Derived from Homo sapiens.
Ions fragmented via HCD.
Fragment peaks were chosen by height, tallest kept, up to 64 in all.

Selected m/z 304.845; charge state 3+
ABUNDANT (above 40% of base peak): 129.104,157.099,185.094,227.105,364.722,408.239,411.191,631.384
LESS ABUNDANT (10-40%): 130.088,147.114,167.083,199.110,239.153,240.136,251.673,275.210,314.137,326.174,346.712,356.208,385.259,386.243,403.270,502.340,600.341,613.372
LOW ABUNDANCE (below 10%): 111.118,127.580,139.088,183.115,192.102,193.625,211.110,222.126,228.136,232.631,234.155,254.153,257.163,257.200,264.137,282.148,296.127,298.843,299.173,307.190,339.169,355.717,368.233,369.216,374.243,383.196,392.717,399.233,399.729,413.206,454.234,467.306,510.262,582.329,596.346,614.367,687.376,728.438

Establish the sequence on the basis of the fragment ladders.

The precursor sits at m/z 304.845 with charge 3+, so the neutral mass is 911.513 Da.

y ions: C-terminus first, starting mass water plus a proton (19.018):
y1 147.114: +128.096 = K
y2 275.210: +128.096 = K
y3 403.270: +128.060 = Q
y4 502.340: +99.070 = V
y5 631.384: +129.044 = E
y6 728.438: +97.054 = P
The last y ion falls 184.08 short of MH+, which corresponds to a gap consistent with P + S

Stepping through the b ions from the N-terminus, beginning from a proton (1.007):
b2 185.094: +184.087 = a gap consistent with P + S
b3 282.148: +97.054 = P
b4 411.191: +129.043 = E
b5 510.262: +99.071 = V
What is left from the last b ion to MH+ less water: 384.25 = an unread stretch

From these steps alone: <gap 184.087>PEVQKK.

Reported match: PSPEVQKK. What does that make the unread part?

184.087: PS, 184.085 by calculation
Its calculated mass is 911.508 Da, and the precursor gives 911.513.

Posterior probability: 99%
Fragment matches: y1 (147.114), y2 (275.210), y3 (403.270), y4 (502.340), y4++ (251.673), y5 (631.384), y6 (728.438), y6++ (364.722), y7++ (408.239), b2 (185.094), b3 (282.148), b4 (411.191), b5 (510.262), y1-H2O (129.104), y1-NH3 (130.088), y2-H2O (257.200), y3-H2O (385.259), y3-NH3 (386.243), y3-NH3++ (193.625), y5-H2O (613.372), y5-H2O++ (307.190), y6-H2O++ (355.717), y6-NH3++ (356.208), y7-H2O++ (399.233), y7-NH3++ (399.729), b2-H2O (167.083), b3-H2O (264.137), a2 (157.099), a3 (254.153), a4 (383.196), p-H2O+++ (298.843), p-NH3+++ (299.173), int. PE-CO (199.110), int. PE (227.105), int. VQ (228.136), int. QK (257.163), int. SPE-H2O (296.127), int. SPE (314.137), int. PEV (326.174), int. SPEV (413.206), int. PEVQ (454.234), int. PEVQK (582.329)